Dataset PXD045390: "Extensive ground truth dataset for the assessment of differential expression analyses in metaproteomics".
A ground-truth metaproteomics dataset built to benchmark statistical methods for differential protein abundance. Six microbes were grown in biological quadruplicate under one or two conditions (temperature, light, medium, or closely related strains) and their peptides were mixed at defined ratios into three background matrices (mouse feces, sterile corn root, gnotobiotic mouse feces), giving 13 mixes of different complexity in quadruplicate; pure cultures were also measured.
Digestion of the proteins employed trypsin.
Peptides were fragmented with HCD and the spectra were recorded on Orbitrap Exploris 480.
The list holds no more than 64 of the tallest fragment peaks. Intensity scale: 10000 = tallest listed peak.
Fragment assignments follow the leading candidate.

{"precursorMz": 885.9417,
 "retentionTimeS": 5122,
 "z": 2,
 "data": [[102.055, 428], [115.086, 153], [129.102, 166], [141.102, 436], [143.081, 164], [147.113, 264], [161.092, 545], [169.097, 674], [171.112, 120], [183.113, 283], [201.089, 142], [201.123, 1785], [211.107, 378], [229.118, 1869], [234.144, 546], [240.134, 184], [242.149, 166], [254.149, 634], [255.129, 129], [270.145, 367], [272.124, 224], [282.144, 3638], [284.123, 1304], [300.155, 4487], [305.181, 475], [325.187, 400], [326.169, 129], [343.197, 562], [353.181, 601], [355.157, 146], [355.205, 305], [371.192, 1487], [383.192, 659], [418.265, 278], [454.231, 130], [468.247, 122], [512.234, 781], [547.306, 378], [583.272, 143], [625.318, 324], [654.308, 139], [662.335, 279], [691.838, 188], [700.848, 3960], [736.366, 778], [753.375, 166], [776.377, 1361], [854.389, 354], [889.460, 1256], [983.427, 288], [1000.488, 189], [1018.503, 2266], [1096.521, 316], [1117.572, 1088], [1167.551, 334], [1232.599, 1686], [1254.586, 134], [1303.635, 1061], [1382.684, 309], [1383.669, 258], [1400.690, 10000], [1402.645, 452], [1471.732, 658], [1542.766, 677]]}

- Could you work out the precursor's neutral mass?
  Neutral mass: 1769.869 Da; formula: (m/z − 1.00728) × 2.

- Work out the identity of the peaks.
  y1 147.113 | y2 234.144 | y3 305.181 | y4 418.265 | y5 547.306 | y6 662.335 | y7 776.377 | y8 889.460 | y9 1018.503 | y10 1117.572 | y11 1232.599 | y12 1303.635 | y13 1400.690 | y13²⁺ 700.848 | y14 1471.732 | y14²⁺ 736.366 | y15 1542.766 | b2 229.118 | b3 300.155 | b4 371.192 | b5 468.247 | b7 654.308 | b8 753.375 | y1-H2O 129.102 | y9-H2O 1000.488 | y13-H2O 1382.684 | y13-NH3 1383.669 | y13-H2O²⁺ 691.838 | b2-H2O 211.107 | b3-H2O 282.144 | b4-H2O 353.181 | a1 102.055 | a2 201.123 | a4 343.197 | internal AA-CO 115.086 | internal AP-CO 141.102 | internal AA 143.081 | internal AP 169.097 | internal VA 171.112 | internal AAP 240.134 | internal VAA 242.149 | internal PAD 284.123 | internal PADV 383.192 | internal PADVE 512.234 | internal PADVEI 625.318

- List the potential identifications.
  EVAAPADVEINDELASK - 99%

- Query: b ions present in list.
  b2, b3, b4, b5, b7 and b8.